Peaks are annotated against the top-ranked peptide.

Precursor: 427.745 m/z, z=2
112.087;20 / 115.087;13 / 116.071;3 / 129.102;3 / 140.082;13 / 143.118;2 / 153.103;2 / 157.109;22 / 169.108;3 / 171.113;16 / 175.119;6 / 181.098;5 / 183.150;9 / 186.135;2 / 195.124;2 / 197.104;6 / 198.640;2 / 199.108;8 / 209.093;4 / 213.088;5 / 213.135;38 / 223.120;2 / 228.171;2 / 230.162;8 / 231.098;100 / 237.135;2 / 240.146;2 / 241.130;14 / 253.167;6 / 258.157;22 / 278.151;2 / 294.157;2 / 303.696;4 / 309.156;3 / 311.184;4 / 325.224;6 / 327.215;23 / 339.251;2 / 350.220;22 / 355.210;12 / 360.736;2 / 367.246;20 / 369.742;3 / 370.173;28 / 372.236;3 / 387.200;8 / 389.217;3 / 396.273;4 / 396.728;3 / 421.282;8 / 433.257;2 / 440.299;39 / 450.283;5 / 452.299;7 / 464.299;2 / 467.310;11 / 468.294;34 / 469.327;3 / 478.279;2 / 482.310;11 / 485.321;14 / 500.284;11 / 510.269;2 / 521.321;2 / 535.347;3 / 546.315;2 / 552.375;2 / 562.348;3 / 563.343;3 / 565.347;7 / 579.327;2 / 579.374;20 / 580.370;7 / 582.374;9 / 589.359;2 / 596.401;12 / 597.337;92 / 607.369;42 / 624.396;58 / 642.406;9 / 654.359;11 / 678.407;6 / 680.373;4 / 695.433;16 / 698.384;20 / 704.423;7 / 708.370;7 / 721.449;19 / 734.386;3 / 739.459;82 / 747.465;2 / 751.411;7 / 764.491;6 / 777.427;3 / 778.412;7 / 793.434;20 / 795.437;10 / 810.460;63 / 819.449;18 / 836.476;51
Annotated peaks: y2 +PD (231.098) | y3 +R (387.200) | y4 +I (500.284) | y5 +P (597.337) | y6 +T (698.384) | b2 +RT (258.157) | b3 +P (355.210) | b4 +I (468.294) | b5 +R (624.396) | b6 +P (721.449) | y2-H2O (213.088) | y3-NH3 (370.173) | y5-H2O (579.327) | y6-H2O (680.373) | b2-H2O (240.146) | b2-NH3 (241.130) | b4-H2O (450.283) | b5-NH3 (607.369) | b5-H2O++ (303.696) | b6-NH3 (704.423) | a2 (230.162) | a3 (327.215) | a4 (440.299) | a5 (596.401) | TP-CO internal (171.113) | TP-H2O internal (181.098) | TP internal (199.108) | PIR internal (367.246) | PIRP internal (464.299) | R-NH3 immonium (112.087)
Call: RTPIRPD, probability 99%
Modifications: none
Formula: C36H63N13O11
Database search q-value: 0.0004
Taxon: Caenorhabditis elegans
Observed mass: 853.475 Da

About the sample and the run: The origin of the sample is Caenorhabditis elegans. Sample details: strain: syp-4::ha(ie29); gfp::cosa-1(meIs8); genotype: HA-tagged SYP-4, GFP-tagged COSA-1; material: meiotic nuclei from germline; time: young adult (48 hours after L1); medium: peptone-enriched nematode growth medium with E. coli OP50; treatment: bait: anti-HA antibody (SYP-4::HA); extract: anti-HA immunoprecipitation, in-gel digestion. Protein cleavage by chymotrypsin.